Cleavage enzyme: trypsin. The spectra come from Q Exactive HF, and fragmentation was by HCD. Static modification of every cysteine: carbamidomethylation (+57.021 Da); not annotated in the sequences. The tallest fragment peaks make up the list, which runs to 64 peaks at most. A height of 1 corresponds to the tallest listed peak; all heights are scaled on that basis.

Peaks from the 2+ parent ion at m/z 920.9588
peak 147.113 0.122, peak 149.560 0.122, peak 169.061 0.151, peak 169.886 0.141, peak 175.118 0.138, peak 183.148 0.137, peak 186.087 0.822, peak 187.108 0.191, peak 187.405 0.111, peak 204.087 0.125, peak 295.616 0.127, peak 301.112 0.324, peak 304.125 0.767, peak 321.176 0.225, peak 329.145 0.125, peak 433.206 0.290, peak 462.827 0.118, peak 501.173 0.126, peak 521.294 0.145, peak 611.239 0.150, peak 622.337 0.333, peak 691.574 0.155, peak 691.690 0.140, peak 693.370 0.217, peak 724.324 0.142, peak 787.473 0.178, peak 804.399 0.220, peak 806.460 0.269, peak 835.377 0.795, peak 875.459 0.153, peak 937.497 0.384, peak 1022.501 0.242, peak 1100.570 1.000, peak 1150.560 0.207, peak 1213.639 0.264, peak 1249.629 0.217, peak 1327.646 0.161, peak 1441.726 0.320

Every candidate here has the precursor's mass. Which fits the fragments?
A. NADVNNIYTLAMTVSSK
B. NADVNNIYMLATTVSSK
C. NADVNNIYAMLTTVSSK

Selected: B, NADVNNIYMLATTVSSK.

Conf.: 99%
Peak identities: 147.113 y1, 169.061 b2-NH3, 186.087 b2, 187.108 internal VS, 301.112 b3, 321.176 y3, 329.145 internal DVN, 521.294 y5, 611.239 b6-NH3, 622.337 y6, 693.370 y7, 724.324 b7-NH3, 806.460 y8, 937.497 y9, 1100.570 y10, 1213.639 y11, 1441.726 y13